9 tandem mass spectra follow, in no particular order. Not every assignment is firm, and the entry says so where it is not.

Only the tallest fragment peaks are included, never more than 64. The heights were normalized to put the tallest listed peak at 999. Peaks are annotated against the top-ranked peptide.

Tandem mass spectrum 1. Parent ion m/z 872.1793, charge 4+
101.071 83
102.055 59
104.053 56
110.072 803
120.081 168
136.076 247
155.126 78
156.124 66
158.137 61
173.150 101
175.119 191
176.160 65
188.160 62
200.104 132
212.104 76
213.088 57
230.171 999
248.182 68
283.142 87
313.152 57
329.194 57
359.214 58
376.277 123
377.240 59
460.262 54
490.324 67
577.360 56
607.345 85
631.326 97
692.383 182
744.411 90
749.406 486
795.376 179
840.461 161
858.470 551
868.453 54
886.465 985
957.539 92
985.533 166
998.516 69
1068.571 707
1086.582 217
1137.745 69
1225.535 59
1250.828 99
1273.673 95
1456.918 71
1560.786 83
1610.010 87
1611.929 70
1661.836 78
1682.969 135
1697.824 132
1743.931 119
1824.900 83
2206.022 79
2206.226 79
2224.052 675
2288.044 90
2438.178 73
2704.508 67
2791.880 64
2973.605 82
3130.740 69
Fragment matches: 101.071 imm(Q); 102.055 imm(E); 104.053 imm(M); 110.072 imm(H); 120.081 imm(F); 175.119 y1; 230.171 tag ion; 283.142 int PGQ; 377.240 b1; 490.324 b2; 577.360 b3; 692.383 b4; 749.406 b5; 858.470 a6; 868.453 b6-H2O; 886.465 b6; 957.539 a7; 985.533 b7; 1068.571 b8-H2O; 1086.582 b8; 1225.535 y10-CH4SO; 1697.824 y12-CH4SO
Top hit: (+229.16)-FLSN(+0.98)GHVTIPGQQDK(+229.16)DM(+15.99)FQETMEAMR, probability 30%; alternatively (+229.16)-FLSN(+0.98)GHVTIPGQQDK(+229.16)DMFQETM(+15.99)EAMR, probability 25%; alternatively (+229.16)-FLSN(+0.98)GHVTIPGQQDK(+229.16)DMFQETMEAM(+15.99)R, probability 25%; alternatively (+229.16)-FLSN(+0.98)GHVTIP(+15.99)GQQDK(+229.16)DMFQETMEAMR, probability 10%
Observed mass: 3484.688 Da

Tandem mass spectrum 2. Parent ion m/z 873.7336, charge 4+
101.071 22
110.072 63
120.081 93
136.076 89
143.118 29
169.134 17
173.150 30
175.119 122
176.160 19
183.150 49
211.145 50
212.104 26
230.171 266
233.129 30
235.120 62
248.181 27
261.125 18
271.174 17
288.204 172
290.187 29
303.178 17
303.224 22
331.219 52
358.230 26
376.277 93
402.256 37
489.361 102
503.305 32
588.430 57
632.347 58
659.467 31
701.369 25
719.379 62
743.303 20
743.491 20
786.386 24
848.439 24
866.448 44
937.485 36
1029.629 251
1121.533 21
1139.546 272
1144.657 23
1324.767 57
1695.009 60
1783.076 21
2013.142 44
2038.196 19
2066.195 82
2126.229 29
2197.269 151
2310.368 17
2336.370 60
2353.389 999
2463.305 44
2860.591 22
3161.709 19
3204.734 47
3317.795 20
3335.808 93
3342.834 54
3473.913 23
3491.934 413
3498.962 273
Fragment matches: 120.081 imm(F); 136.076 imm(Y); 175.119 y1; 230.171 tag ion; 271.174 y2-NH3; 288.204 y2; 303.224 a1; 331.219 b1; 402.256 b2; 503.305 b3; 632.347 b4; 701.369 b5-H2O; 719.379 b5; 848.439 b6-H2O; 866.448 b6; 937.485 b7; 1029.629 y7; 1121.533 b9-H2O; 1139.546 b9; 1144.657 y8; 1695.009 y14; 2336.370 y19-NH3; 2353.389 y19; 2463.305 b21; 2860.591 y24; 3161.709 y27; 3204.734 b26; 3317.795 b27; 3491.934 p
Top hit: (+229.16)-TATESFASDP(+15.99)ILYRPVAVALDTK(+229.16)GPEIR, probability 25%; alternatively (+229.16)-TATESFASDPILYRP(+15.99)VAVALDTK(+229.16)GPEIR, probability 5%
Observed mass: 3490.905 Da

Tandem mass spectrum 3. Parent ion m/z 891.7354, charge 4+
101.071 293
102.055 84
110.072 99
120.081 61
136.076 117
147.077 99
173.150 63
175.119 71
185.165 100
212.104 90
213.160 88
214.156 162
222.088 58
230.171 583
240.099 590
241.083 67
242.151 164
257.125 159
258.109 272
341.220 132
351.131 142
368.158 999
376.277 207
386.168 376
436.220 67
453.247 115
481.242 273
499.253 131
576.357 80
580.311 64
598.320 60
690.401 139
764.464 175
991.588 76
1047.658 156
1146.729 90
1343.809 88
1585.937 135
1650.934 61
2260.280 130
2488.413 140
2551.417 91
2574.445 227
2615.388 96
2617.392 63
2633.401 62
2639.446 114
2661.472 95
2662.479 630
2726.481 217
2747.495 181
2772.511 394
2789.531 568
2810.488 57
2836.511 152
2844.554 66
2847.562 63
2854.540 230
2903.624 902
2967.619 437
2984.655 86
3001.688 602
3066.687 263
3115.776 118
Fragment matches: 101.071 imm(Q); 102.055 a1; 230.171 tag ion; 240.099 b2-H2O; 241.083 b2-NH3; 258.109 b2; 341.220 int QIV; 368.158 b3-H2O; 376.277 y1; 386.168 b3; 481.242 b4-H2O; 499.253 b4; 576.357 y3; 580.311 b5-H2O; 598.320 b5; 690.401 y4; 1047.658 y5; 1146.729 y6; 1343.809 y8-CH4SO; 1585.937 y10-CH4SO; 2260.280 y14-CH4SO; 2551.417 y17; 2574.445 y18-CH4SO; 2661.472 y19-CH4SO; 2789.531 y20-CH4SO; 2836.511 y20-NH3; 3001.688 y22-CH4SO
Top hit: EQQIVIQSSGGLSK(+229.16)DDIENM(+15.99)VK(+229.16)NAEK(+229.16), probability 90%
Modified residues: a TMT 6/10/11-plex tag on K14, oxidation on M20, a TMT 6/10/11-plex tag on K22 and a TMT 6/10/11-plex tag on K26; Precursor error: +0.1 ppm; Explained intensity: 52%; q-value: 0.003; Observed mass: 3562.912 Da; Residues the ladder does not order: E1-Q2, I6-S9, G10-M20, A24-E25

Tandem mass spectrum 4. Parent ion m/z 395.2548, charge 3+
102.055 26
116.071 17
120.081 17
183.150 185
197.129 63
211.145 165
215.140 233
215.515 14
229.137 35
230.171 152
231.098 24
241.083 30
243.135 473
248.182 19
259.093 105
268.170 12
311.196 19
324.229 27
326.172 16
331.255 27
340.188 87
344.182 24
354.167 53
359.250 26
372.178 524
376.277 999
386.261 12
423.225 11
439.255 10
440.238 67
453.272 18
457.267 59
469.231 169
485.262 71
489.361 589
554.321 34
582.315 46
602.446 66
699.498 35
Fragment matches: 102.055 imm(E); 183.150 int IP-CO; 211.145 int IP; 215.140 a2; 230.171 tag ion; 231.098 int EE-CO; 241.083 int EE-H2O; 243.135 b2; 259.093 int EE; 324.229 int IPL; 340.188 int EIP; 344.182 a3; 354.167 b3-H2O; 359.250 y1-NH3; 372.178 b3; 376.277 y1; 453.272 int EIPL; 457.267 a4; 469.231 int EEIP; 485.262 b4; 489.361 y2; 554.321 a5; 582.315 b5; 602.446 y3; 699.498 y4
Top hit: LEEIPLIK(+229.16), probability 99%
Modified residues: a TMT 6/10/11-plex tag on K8; Precursor error: -0.1 ppm; Explained intensity: 93%; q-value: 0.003; Observed mass: 1182.743 Da; Residues the ladder does not order: L1-E2

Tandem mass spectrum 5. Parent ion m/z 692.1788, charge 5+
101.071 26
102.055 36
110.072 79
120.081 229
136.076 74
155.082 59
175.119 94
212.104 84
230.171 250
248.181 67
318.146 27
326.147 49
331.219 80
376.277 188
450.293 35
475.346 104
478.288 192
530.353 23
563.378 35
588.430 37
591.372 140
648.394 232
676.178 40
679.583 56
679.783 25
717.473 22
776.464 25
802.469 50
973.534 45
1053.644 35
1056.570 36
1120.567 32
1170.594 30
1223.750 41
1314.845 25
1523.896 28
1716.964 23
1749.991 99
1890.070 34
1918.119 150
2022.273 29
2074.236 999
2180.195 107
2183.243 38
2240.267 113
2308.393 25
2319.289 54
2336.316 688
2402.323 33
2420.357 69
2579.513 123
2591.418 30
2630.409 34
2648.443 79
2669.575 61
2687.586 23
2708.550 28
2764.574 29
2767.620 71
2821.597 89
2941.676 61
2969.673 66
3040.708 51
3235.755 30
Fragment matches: 101.071 imm(Q); 102.055 imm(E); 120.081 imm(F); 136.076 imm(Y); 175.119 y1; 212.104 int GPG; 230.171 tag ion; 318.146 int PGY; 326.147 int PGGN; 331.219 b1; 450.293 a2; 478.288 b2; 563.378 a3; 591.372 b3; 648.394 b4; 776.464 y4-NH3; 802.469 b6; 973.534 b8; 1053.644 y6; 1056.570 b9-CH4SO; 1120.567 b9; 1223.750 y8; 1523.896 y11; 1749.991 y13; 2319.289 y18-NH3; 2336.316 y18
Top hit: (+229.16)-TFIGPGGNM(+15.99)PGYLRPETAQGIFLNFK(+229.16)R isolated at M+1, probability 90%
Modified residues: a TMT 6/10/11-plex tag on the N-terminus, oxidation on M9 and a TMT 6/10/11-plex tag on K26; Explained intensity: 46%; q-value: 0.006; Observed mass: 3455.858 Da (M+1 peak); Residues the ladder does not order: P5-G6, G7-N8, P10-R14, P15-E16, T17-Q19, G20-I21, F22-K26

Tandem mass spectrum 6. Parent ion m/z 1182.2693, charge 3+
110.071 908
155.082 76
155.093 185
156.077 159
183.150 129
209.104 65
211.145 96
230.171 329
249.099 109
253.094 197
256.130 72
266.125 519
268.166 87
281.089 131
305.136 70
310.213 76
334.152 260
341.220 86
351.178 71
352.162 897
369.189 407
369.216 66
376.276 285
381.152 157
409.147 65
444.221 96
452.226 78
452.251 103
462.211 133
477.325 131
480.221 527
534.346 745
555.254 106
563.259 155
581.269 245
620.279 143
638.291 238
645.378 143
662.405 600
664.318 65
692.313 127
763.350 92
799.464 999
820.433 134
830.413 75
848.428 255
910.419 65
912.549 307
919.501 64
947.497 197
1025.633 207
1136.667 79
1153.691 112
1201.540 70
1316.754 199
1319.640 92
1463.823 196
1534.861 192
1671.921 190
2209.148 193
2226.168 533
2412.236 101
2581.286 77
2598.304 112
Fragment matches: 110.071 imm(H); 155.082 int GP; 183.150 int PI-CO; 209.104 int HA; 211.145 int PI; 230.171 tag ion; 253.094 int DH; 256.130 int TGP; 266.125 int HQ; 268.166 int GPI; 310.213 int PIV; 334.152 b3-H2O; 352.162 b3; 369.216 int TGPI; 376.276 y1; 381.152 int DHQ; 452.226 a4; 462.211 b4-H2O; 477.325 y2; 480.221 b4; 534.346 y3; 555.254 int PGTNGQ; 563.259 b5-H2O; 581.269 b5; 620.279 b6-H2O; 638.291 b6; 645.378 y4-NH3; 662.405 y4; 799.464 y5; 820.433 a8; 830.413 b8-H2O; 848.428 b8; 912.549 y6; 919.501 a9; 947.497 b9; 1025.633 y7; 1136.667 y8-NH3; 1153.691 y8; 1316.754 y9; 1319.640 b12; 1463.823 y10; 1534.861 y11; 1671.921 y12; 2209.148 y18-NH3; 2226.168 y18; 2412.236 y20; 2581.286 y21-NH3; 2598.304 y21
Top hit: VDHQTGPIVWGEPGTNGQHAFYQLIHQGTK(+229.16), probability 99%
Modified residues: a TMT 6/10/11-plex tag on K30; Precursor error: +0.3 ppm; Explained intensity: 86%; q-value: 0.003; Observed mass: 3543.786 Da; Residues the ladder does not order: V1-H3, P7-I8, G11-E12, P13-Q18

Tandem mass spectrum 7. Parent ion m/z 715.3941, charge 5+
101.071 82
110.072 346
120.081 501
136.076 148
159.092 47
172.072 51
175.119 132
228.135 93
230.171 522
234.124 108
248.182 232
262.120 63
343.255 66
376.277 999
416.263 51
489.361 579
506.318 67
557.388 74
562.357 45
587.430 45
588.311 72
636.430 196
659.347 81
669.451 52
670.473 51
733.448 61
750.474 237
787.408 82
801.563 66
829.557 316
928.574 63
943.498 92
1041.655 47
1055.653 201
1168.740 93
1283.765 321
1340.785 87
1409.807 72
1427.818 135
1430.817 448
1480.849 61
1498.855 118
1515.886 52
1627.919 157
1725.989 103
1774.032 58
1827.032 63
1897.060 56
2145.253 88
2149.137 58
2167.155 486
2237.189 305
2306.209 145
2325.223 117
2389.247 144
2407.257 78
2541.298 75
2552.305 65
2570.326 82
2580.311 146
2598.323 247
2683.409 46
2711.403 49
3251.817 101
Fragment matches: 101.071 imm(Q); 110.072 imm(H); 120.081 imm(F); 228.135 int QV; 230.171 tag ion; 234.124 int NF-CO; 262.120 int NF; 376.277 y1; 489.361 y2; 587.430 b1; 636.430 y3; 733.448 y4-NH3; 750.474 y4; 801.563 a3; 829.557 b3; 1055.653 b5; 1168.740 b6; 1283.765 b7; 1340.785 b8; 1409.807 b9-H2O; 1427.818 b9; 1480.849 b10-H2O; 1498.855 b10; 1725.989 b12; 1827.032 b13; 2149.137 b16-NH3; 2237.189 b17; 2306.209 b18-H2O; 2407.257 b19-H2O; 2580.311 b21-NH3
Top hit: (+229.16)-K(+229.16)IEPELDGSAQVTSHDASTN(+0.98)GLINFIK(+229.16), probability 99%
Modified residues: a TMT 6/10/11-plex tag on the N-terminus, a TMT 6/10/11-plex tag on K1, deamidation on N20 and a TMT 6/10/11-plex tag on K27; Precursor error: -0.0 ppm; Explained intensity: 62%; Observed mass: 3571.934 Da; Residues the ladder does not order: I2-E3, P4-E5, Q11-V12, S14-A17, S18-I23

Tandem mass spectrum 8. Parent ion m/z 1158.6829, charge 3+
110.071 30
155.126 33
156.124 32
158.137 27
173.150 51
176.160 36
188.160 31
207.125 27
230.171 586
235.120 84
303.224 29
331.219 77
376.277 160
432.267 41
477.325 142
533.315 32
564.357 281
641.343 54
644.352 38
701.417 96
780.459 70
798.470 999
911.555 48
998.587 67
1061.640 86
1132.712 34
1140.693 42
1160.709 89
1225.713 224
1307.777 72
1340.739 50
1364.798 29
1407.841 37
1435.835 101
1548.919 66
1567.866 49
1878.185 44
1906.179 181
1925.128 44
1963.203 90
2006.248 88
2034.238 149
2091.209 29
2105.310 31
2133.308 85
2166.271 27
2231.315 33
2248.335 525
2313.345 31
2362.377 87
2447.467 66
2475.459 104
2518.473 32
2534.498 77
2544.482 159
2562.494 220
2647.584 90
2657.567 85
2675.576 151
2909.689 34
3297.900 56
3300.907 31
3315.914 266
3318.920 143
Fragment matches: 110.071 imm(H); 207.125 int PH-CO; 230.171 tag ion; 235.120 int PH; 303.224 a1; 331.219 b1; 376.277 y1; 432.267 b2; 477.325 y2; 533.315 b3; 564.357 y3; 701.417 y4; 780.459 y5-H2O; 798.470 y5; 911.555 y6; 998.587 y7; 1061.640 b6; 1132.712 a7; 1160.709 b7; 1225.713 y10; 1307.777 b8; 1340.739 y11; 1364.798 b9; 1407.841 a10; 1435.835 b10; 1548.919 b11; 1567.866 y14; 1878.185 a12; 1906.179 b12; 1925.128 y15; 1963.203 b13; 2006.248 a14; 2034.238 b14; 2105.310 a15; 2133.308 b15; 2166.271 y18; 2231.315 b16-NH3; 2248.335 b16; 2313.345 y19; 2362.377 b18; 2447.467 a19; 2475.459 b19; 2534.498 a20; 2544.482 b20-H2O; 2562.494 b20; 2647.584 a21; 2657.567 b21-H2O; 2675.576 b21; 2909.689 b23
Top hit: (+229.16)-TTTGNK(+229.16)VFGALK(+229.16)GAVDGGLSIPHSTK(+229.16) isolated at M+1, probability 99%
Modified residues: a TMT 6/10/11-plex tag on the N-terminus, a TMT 6/10/11-plex tag on K6, a TMT 6/10/11-plex tag on K12 and a TMT 6/10/11-plex tag on K26; Explained intensity: 87%; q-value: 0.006; Observed mass: 3473.027 Da (M+1 peak); Residues the ladder does not order: G4-K6

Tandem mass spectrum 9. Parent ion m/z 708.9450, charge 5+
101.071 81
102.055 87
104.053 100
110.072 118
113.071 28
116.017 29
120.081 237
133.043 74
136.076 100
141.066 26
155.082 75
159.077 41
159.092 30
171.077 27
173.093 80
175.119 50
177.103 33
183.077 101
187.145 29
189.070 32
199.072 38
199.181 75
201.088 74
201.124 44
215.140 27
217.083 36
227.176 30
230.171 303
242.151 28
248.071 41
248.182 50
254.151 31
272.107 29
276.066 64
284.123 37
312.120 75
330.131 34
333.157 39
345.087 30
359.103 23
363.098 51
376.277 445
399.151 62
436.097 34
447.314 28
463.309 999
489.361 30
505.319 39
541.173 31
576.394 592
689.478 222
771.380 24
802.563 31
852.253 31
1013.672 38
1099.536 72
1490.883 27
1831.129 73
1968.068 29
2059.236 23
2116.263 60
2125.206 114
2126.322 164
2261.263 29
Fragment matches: 101.071 imm(Q); 102.055 a1; 104.053 imm(M); 110.072 imm(H); 120.081 imm(F); 133.043 imm(C(cam)); 141.066 int GT-H2O; 159.077 int GT; 173.093 a2; 183.077 b2-H2O; 187.145 int LT-CO; 189.070 int GM; 199.072 int ES-H2O; 199.181 int LL-CO; 201.088 b2; 201.124 int SL; 215.140 int LT; 217.083 int ES; 227.176 int LL; 230.171 tag ion; 242.151 int LQ; 248.071 int SC(+57.02); 276.066 int C(+57.02)D; 312.120 b3-H2O; 330.131 b3; 333.157 int QGF; 345.087 int SC(+57.02)D-H2O; 363.098 int SC(+57.02)D; 376.277 y1; 399.151 b4-H2O; 436.097 int C(+57.02)DC(+57.02); 463.309 y2; 576.394 y3; 689.478 y4; 802.563 y5; 852.253 b7
Top hit: EAESC(+57.02)DC(+57.02)LQGFQLTHSLGGGTGSGMGTLLISK(+229.16), probability 85%
Modified residues: carbamidomethylation on C5, carbamidomethylation on C7 and a TMT 6/10/11-plex tag on K32; Precursor error: -0.3 ppm; Explained intensity: 77%; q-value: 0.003; Observed mass: 3539.689 Da; Residues the ladder does not order: E1-A2, S4-C7, L8-T27

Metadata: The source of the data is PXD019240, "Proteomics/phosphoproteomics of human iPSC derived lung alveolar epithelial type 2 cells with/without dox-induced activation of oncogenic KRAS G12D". Sample organism: Homo sapiens. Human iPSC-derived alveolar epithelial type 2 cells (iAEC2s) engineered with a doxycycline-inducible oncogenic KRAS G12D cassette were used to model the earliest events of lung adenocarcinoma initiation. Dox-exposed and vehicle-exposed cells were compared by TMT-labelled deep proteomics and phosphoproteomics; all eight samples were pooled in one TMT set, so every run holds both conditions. Protease used: trypsin. Measurements were performed with Q Exactive HF-X as the instrument. Charge deconvolution was applied to those fragments whose charge was readable.